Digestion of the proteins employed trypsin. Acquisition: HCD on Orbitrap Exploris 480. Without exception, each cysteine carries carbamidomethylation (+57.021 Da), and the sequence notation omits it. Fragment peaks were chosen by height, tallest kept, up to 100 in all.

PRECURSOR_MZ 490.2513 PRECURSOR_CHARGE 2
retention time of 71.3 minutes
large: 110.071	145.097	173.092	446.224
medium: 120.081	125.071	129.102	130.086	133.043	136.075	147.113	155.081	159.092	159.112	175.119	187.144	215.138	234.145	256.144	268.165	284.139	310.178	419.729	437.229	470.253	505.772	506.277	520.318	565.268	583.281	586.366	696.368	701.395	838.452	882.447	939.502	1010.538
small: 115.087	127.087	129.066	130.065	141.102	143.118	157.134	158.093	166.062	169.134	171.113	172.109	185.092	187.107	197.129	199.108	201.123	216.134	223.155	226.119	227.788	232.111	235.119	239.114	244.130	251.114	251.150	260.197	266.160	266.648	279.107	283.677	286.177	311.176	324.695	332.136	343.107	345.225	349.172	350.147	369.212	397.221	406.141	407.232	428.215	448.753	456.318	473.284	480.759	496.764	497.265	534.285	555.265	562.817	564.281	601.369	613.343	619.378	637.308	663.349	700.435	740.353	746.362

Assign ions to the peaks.
y1 +K at 147.113; y2 +S at 234.145; y3 +D at 349.172; y4 +P at 446.224; y5 +H at 583.281; y6 +I at 696.368; y7 +W at 882.447; b2 +PW at 284.139; b3 +I at 397.221; b4 +H at 534.285; b6 +PD at 746.362; y1-H2O at 129.102; y1-NH3 at 130.086; y2-H2O at 216.134; y4-H2O at 428.215; y5-H2O at 565.268; a2 at 256.144; internal HPD at 350.147; internal WIH at 437.229; imm. H at 110.071; imm. W at 159.092

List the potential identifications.
  PWIHPDSK, firm

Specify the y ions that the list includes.
y1, y2, y3, y4, y5, y6 and y7.

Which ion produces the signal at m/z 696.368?
The peak at m/z 696.368 is the ion y6, which here means the last 6 residues (IHPDSK), charge 1+.

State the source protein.
Protein arginine N-methyltransferase 5 (Prmt5, Q8CIG8), residues 88 to 95.